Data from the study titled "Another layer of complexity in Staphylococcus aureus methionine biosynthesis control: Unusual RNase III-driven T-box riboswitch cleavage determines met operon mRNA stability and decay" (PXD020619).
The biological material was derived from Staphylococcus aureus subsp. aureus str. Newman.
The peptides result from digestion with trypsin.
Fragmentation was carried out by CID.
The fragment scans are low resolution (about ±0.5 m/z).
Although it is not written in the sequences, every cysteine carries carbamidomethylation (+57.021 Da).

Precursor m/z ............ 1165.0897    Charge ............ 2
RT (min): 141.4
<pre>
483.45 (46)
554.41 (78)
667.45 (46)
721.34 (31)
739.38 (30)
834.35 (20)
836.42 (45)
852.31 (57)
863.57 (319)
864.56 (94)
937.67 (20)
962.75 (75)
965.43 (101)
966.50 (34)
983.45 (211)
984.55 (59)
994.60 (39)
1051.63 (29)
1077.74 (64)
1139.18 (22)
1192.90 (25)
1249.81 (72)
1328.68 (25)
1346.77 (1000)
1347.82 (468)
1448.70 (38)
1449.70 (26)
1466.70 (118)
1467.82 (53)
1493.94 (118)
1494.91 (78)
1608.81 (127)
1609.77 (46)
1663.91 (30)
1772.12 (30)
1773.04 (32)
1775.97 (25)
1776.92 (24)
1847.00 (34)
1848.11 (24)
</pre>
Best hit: DLLSEYDFPGDDVPVIAGSALK[Label:13C(6)15N(2)] - very high
Modifications: a heavy SILAC label on K22 | Explained intensity: 91% | Bonds covered: 11 of 21 | From protein: Elongation factor Tu (tuf, A6QEK0)
Identified fragments: [(483.45, "y_5"), (554.41, "y_6"), (667.45, "y_7"), (863.57, "y_9"), (962.75, "y_10"), (1077.74, "y_11"), (1249.81, "y_13"), (1346.77, "y_14"), (1493.94, "y_15"), (1608.81, "y_16"), (994.60, "y_19²⁺"), (721.34, "b_6"), (836.42, "b_7"), (983.45, "b_8"), (1466.70, "b_13"), (1775.97, "b_16"), (1847.00, "b_17"), (1328.68, "y_14-H2O"), (965.43, "b_8-H2O"), (1448.70, "b_13-H2O"), (864.56, "y_9 iso1"), (984.55, "b_8 iso1"), (1347.82, "y_14 iso1"), (1467.82, "b_13 iso1"), (1494.91, "y_15 iso1"), (1609.77, "y_16 iso1"), (1776.92, "b_16 iso1"), (1848.11, "b_17 iso1")]